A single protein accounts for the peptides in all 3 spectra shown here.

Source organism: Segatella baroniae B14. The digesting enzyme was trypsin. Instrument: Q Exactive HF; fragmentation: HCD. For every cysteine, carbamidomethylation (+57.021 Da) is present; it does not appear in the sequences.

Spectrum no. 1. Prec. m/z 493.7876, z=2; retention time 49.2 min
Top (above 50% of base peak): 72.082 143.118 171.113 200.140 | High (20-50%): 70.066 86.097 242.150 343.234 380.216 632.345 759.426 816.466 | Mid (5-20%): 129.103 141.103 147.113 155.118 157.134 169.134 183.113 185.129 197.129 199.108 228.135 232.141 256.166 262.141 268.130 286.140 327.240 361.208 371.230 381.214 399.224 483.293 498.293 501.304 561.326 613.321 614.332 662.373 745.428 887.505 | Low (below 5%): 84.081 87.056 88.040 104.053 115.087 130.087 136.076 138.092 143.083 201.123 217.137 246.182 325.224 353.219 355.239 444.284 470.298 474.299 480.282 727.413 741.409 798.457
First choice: VAALMGTPVK
Confidence: very strong, 99%
Could also be: none close
Assignments: 70.07 [Imm-P] | 72.08 [Imm-V] | 84.08 [Imm-K-NH3] | 86.10 [Imm-L/I] | 104.05 [Imm-M] | 115.09 [int. AA-CO] | 129.10 [y(1)-H2O] | 130.09 [y(1)-NH3] | 143.08 [int. AA] | 143.12 [a(2)] | 147.11 [y(1)] | 157.13 [int. AL-CO] | 169.13 [int. PV-CO] | 171.11 [b(2)] | 185.13 [int. AL] | 197.13 [int. PV] | 199.11 [int. TP] | 242.15 [b(3)] | 246.18 [y(2)] | 256.17 [int. AAL] | 325.22 [y(3)-H2O] | 327.24 [a(4)] | 343.23 [y(3)] | 355.24 [b(4)] | 444.28 [y(4)] | 483.29 [y(5)-H2O] | 501.30 [y(5)] | 614.33 [y(6)-H2O] | 632.35 [y(6)] | 727.41 [y(7)-H2O] | 745.43 [y(7)] | 798.46 [y(8)-H2O] | 816.47 [y(8)] | 887.51 [y(9)]
Another precursor seems to contribute: NLPTSIVDK, 2+, precursor 493.78. Ions: 228.14 [b(2)] | 262.14 [y(2)] | 361.21 [y(3)] | 561.33 [y(5)] | 662.37 [y(6)] | 759.43 [y(7)]

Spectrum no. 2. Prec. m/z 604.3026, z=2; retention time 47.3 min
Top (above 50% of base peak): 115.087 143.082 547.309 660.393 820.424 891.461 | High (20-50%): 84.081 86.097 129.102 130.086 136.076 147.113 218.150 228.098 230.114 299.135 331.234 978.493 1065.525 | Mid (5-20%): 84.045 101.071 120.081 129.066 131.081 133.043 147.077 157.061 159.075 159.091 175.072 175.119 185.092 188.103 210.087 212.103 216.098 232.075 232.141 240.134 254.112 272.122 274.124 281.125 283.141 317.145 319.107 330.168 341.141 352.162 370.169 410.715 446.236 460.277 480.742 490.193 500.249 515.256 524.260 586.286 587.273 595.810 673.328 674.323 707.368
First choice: AASSACLSELAK
Confidence: very strong, 99%
Could also be: none close
Assignments: 84.05 [Imm-E-H2O] | 84.08 [Imm-K-NH3] | 86.10 [Imm-L/I] | 115.09 [a(2)] | 129.10 [y(1)-H2O] | 130.09 [y(1)-NH3] | 131.08 [int. AS-CO] | 133.04 [Imm-C(cam)] | 143.08 [b(2)] | 147.08 [int. SS-CO] | 147.11 [y(1)] | 157.06 [int. SS-H2O] | 159.08 [int. AS] | 175.07 [int. SS] | 212.10 [b(3)-H2O] | 218.15 [y(2)] | 230.11 [b(3)] | 232.08 [int. AC] | 274.12 [int. CL] | 299.14 [b(4)-H2O] | 317.15 [b(4)] | 319.11 [int. SAC] | 330.17 [int. LSE] | 331.23 [y(3)] | 370.17 [b(5)-H2O] | 410.72 [y(7)^2+] | 446.24 [y(8)^2+] | 460.28 [y(4)] | 480.74 [y(9)-H2O^2+] | 490.19 [int. CLSE] | 524.26 [y(10)-H2O^2+] | 547.31 [y(5)] | 660.39 [y(6)] | 820.42 [y(7)] | 891.46 [y(8)] | 978.49 [y(9)] | 1065.53 [y(10)]

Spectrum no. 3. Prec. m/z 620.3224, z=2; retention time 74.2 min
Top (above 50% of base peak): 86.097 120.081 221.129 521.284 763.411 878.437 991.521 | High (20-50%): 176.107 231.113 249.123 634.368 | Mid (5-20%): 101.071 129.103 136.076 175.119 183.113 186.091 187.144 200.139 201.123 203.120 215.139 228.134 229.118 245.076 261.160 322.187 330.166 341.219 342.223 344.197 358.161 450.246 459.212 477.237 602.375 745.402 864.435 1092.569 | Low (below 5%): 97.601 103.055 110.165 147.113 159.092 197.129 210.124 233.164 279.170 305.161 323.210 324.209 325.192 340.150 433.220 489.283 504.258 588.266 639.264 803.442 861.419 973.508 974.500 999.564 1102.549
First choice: FTLDEIAQFR
Confidence: very strong, 99%
Could also be: none close
Assignments: 86.10 [Imm-L/I] | 101.07 [Imm-Q] | 120.08 [Imm-F] | 175.12 [y(1)] | 187.14 [int. TL-CO] | 197.13 [int. TL-H2O] | 201.12 [int. LD-CO] | 215.14 [int. TL] | 221.13 [a(2)] | 229.12 [int. LD] | 231.11 [b(2)-H2O] | 245.08 [int. DE] | 249.12 [b(2)] | 305.16 [y(2)-NH3] | 322.19 [y(2)] | 330.17 [int. TLD] | 340.15 [int. LDE-H2O] | 344.20 [b(3)-H2O] | 358.16 [int. LDE] | 433.22 [y(3)-NH3] | 450.25 [y(3)] | 459.21 [int. TLDE] | 477.24 [b(4)] | 504.26 [y(4)-NH3] | 521.28 [y(4)] | 588.27 [b(5)-H2O] | 634.37 [y(5)] | 745.40 [y(6)-H2O] | 763.41 [y(6)] | 861.42 [y(7)-NH3] | 878.44 [y(7)] | 973.51 [y(8)-H2O] | 974.50 [y(8)-NH3] | 991.52 [y(8)] | 1092.57 [y(9)]

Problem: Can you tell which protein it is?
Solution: transketolase (tkt, D8DYQ1).

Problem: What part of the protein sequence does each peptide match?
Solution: FTLDEIAQFR (78-87), AASSACLSELAK (350-361), VAALMGTPVK (441-450).

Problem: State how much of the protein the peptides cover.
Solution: 32 out of 667 residues (5%).